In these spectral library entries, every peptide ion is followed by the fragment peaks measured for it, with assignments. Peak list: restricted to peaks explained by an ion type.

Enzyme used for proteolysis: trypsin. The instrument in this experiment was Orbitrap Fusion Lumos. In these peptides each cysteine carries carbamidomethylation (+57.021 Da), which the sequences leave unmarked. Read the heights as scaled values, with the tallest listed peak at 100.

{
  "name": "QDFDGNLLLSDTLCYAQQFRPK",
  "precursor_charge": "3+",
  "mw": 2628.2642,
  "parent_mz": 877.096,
  "data": {"199.1806": [5, "internal LL-CO"], "216.0977": [5, "a2"], "226.0822": [7, "b2-H2O"], "227.0655": [7, "b2-NH3"], "227.1753": [5, "internal LL"], "244.0924": [11, "b2"], "244.1652": [7, "y2"], "263.1030": [6, "internal DF"], "286.1036": [4, "internal SDT-H2O"], "304.1143": [6, "internal SDT"], "374.1356": [5, "b3-NH3"], "400.1828": [4, "internal DGNL"], "400.2668": [9, "y3"], "417.1984": [6, "internal LSDT"], "488.1788": [6, "b4-H2O"], "489.1650": [6, "b4-NH3"], "547.3336": [13, "y4"], "659.2433": [7, "b6-H2O"], "660.2314": [6, "b6-NH3"], "675.3917": [18, "y5"], "772.3293": [12, "b7-H2O"], "773.3145": [24, "b7-NH3"], "786.4309": [8, "y6-NH3"], "803.4517": [27, "y6"], "857.4547": [6, "y7-NH3"], "874.4906": [52, "y7"], "885.4127": [16, "b8-H2O"], "998.4940": [9, "b9-H2O"], "1020.5300": [7, "y8-NH3"], "1037.5531": [57, "y8"], "1180.5559": [17, "y9-NH3"], "1197.5850": [100, "y9"], "1200.5510": [6, "b11-H2O"], "1310.6663": [31, "y10"], "1411.7195": [31, "y11"], "1526.7439": [30, "y12"], "1596.7654": [16, "y13-NH3"], "1613.7784": [68, "y13"], "1709.8420": [7, "y14-NH3"], "1726.8650": [49, "y14"], "1839.9470": [17, "y15"]}
}
P(correct): 99%

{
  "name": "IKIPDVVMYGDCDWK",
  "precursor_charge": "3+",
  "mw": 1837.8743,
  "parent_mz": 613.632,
  "data": {"147.1127": [3, "y1"], "159.0916": [6, "immonium W"], "213.0871": [9, "internal PD"], "242.1867": [8, "b2"], "276.0651": [8, "internal DC"], "312.1558": [22, "internal PDV"], "316.1667": [3, "y2-NH3"], "333.1927": [32, "y2"], "336.1198": [4, "internal YGD"], "355.2713": [8, "b3"], "391.0927": [5, "internal DCD"], "411.2242": [17, "internal PDVV"], "425.2404": [7, "internal IPDV"], "448.1142": [11, "internal GDCD"], "448.2198": [9, "y3"], "542.2658": [6, "internal PDVVM"], "608.2524": [27, "y4"], "638.4246": [8, "a6"], "648.4095": [3, "b6-H2O"], "666.4198": [44, "b6"], "723.2786": [14, "y5"], "737.4910": [4, "a7"], "765.4858": [35, "b7"], "780.3002": [92, "y6"], "896.5282": [14, "b8"], "943.3624": [100, "y7"], "1074.4038": [58, "y8"], "1173.4703": [6, "y9"]}
}
P(correct): 99%

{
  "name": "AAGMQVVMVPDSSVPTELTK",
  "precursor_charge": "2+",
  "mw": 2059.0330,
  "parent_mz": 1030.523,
  "data": {"181.0962": [3, "internal PT-H2O"], "189.0686": [4, "internal GM"], "199.1071": [3, "internal PT"], "200.1026": [9, "b3"], "213.0867": [3, "internal PD"], "228.1341": [5, "internal QV"], "260.1060": [6, "internal MQ"], "300.1192": [7, "internal PDS"], "310.1404": [6, "internal PTE-H2O"], "317.1278": [9, "internal GMQ"], "327.2032": [3, "internal QVV"], "328.1513": [14, "internal PTE"], "331.1438": [6, "b4"], "359.1735": [5, "internal MQV"], "361.2447": [6, "y3"], "387.1511": [3, "internal PDSS"], "388.1645": [5, "internal AGMQ"], "416.1949": [4, "internal GMQV"], "441.2317": [11, "internal PTEL"], "459.2055": [7, "b5"], "486.2200": [7, "internal PDSSV"], "490.2873": [6, "y4"], "542.2802": [8, "internal PTELT"], "558.2705": [15, "b6"], "639.3279": [3, "b7-H2O"], "657.3385": [8, "b7"], "670.3743": [11, "y6-H2O"], "688.3871": [100, "y6"], "787.4518": [4, "y7"], "788.3807": [3, "b8"], "961.5230": [12, "y9"], "1155.5825": [3, "y11-H2O"], "1173.5973": [55, "y11"], "1272.6749": [5, "y12"], "1403.7064": [7, "y13"], "1502.7766": [7, "y14"]}
}
P(correct): 99%